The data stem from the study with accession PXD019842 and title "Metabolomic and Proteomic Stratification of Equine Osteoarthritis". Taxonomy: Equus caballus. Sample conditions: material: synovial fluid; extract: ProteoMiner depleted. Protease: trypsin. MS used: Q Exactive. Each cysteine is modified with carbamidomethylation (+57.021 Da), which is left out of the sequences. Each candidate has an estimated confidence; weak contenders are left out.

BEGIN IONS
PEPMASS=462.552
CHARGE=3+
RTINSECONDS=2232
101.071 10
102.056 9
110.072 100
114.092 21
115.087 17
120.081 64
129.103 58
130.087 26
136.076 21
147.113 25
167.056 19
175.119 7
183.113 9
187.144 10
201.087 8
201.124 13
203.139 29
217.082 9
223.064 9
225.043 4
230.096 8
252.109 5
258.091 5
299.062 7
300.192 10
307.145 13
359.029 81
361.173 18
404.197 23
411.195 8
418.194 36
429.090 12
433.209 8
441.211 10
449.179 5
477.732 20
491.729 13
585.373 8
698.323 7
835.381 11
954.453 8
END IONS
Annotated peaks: 147.113 -> y1, 307.145 -> y2, 404.197 -> y3, 252.109 -> b2, 361.173 -> b6++, 835.381 -> b7, 418.194 -> b7++, 491.729 -> b8++, 129.103 -> y1-H2O, 130.087 -> y1-NH3, 230.096 -> int(PC-CO), 258.091 -> int(PC), 110.072 -> Imm-H, 120.081 -> Imm-F
Suggested sequence: HNRTPDNFPCK [confident]
Chemical formula: C58H88N20O18S; Calculated monoisotopic mass: 1384.6306 Da; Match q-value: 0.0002; Measured neutral mass: 1384.634 Da; Order not fixed by the main ion series: H1-N2, R3-D6